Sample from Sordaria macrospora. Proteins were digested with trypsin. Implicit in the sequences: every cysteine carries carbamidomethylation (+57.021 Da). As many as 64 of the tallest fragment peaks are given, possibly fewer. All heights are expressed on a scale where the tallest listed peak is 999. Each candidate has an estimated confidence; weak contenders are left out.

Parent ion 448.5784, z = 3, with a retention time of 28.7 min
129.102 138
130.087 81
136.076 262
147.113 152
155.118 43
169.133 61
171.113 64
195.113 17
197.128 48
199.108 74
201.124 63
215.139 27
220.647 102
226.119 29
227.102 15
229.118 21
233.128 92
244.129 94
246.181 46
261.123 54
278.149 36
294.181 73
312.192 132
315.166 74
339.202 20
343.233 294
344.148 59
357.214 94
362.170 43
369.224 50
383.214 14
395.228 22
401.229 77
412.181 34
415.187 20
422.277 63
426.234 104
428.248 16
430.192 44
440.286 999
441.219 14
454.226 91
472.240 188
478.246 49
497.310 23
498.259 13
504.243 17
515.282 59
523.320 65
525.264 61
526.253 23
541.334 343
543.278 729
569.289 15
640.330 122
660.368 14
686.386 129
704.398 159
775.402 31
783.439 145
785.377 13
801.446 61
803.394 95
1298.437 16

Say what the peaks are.
147.11 y_1 +K; 246.18 y_2 +V; 343.23 y_3 +P; 440.29 y_4 +P; 220.65 y_4(2+); 541.33 y_5 +T; 704.40 y_6 +Y; 801.45 y_7 +P; 401.23 y_7(2+); 244.13 b_2 +KD; 357.21 b_3 +I; 472.24 b_4 +D; 543.28 b_5 +A; 640.33 b_6 +P; 803.39 b_7 +Y; 129.10 y_1-18; 130.09 y_1-17; 422.28 y_4-18; 523.32 y_5-18; 686.39 y_6-18; 783.44 y_7-18; 226.12 b_2-18; 227.10 b_2-17; 339.20 b_3-18; 454.23 b_4-18; 525.26 b_5-18; 526.25 b_5-17; 785.38 b_7-18; 515.28 a_5; 775.40 a_7; 169.13 PV-28 internal; 171.11 TP-28 internal; 195.11 PP internal; 197.13 PV internal; 199.11 TP internal; 201.12 DI-28 internal; 229.12 DI internal; 233.13 PY-28 internal; 261.12 PY internal; 294.18 PPV internal; 362.17 PYT internal; 395.23 TPPV internal; 136.08 Imm-Y

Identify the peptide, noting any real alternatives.
KDIDAPYTPPVK
Estimated confidence: high, 99%

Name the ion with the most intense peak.
The annotation at m/z 440.286 is y_4, which stands for the last 4 residues (PPVK), charge 1+.

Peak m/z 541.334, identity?
m/z 541.334 corresponds to y_5, i.e. the last 5 residues (TPPVK), charge 1+.

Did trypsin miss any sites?
The sequence shows 1: after K1.